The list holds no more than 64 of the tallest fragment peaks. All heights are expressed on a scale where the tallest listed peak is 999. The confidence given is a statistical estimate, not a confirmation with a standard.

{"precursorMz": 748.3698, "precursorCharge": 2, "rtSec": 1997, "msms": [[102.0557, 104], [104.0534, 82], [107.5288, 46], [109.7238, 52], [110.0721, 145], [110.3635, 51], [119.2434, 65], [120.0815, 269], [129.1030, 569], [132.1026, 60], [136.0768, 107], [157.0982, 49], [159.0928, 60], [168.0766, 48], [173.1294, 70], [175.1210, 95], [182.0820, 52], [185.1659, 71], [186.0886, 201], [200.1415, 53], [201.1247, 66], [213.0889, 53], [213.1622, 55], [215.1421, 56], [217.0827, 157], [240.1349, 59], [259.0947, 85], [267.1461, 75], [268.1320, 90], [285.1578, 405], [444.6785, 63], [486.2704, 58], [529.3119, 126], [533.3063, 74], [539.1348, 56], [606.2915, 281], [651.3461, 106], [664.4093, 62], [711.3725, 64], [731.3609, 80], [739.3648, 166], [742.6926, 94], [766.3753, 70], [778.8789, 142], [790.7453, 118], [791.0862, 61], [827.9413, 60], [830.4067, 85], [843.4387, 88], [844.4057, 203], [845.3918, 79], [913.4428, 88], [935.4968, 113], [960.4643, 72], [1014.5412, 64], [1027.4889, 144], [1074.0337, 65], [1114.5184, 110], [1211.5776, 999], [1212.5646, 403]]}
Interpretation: QGVPSNFDTDLFR 99%
Theoretical neutral mass: 1494.7103 Da
Precursor error: +9.8 ppm
Matched intensity: 53%
Backbone bonds with an ion: 8 of 12
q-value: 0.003
Termini: one end was not made by the enzyme
Residues whose order the peaks leave open: Q1-G2, T9-F12
Labelled peaks:
- Imm-F, 120.0815
- int(GV-CO), 129.1030
- int(GV), 157.0982
- b2-H2O, 168.0766
- y1, 175.1210
- b2, 186.0886
- int(DT), 217.0827
- b3-H2O, 267.1461
- b3-NH3, 268.1320
- b3, 285.1578
- y10²⁺, 606.2915
- y5, 651.3461
- prec-H2O²⁺, 739.3648
- y6, 766.3753
- b8, 845.3918
- y7, 913.4428
- y8, 1027.4889
- y9, 1114.5184
- y10, 1211.5776

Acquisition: Sample origin: Desulfofundulus sp. TPOSR. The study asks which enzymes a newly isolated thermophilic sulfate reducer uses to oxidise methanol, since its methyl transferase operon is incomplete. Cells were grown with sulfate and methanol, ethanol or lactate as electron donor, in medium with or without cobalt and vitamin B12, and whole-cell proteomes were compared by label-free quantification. Conditions of this sample: strain: TPOSR (DSM 110707); genome: GCF_011393055.1; material: cells; treatment: methanol (20 mM) as electron donor; time: mid-exponential phase. Digestion protease: trypsin. Acquired on Orbitrap Exploris 480 with HCD.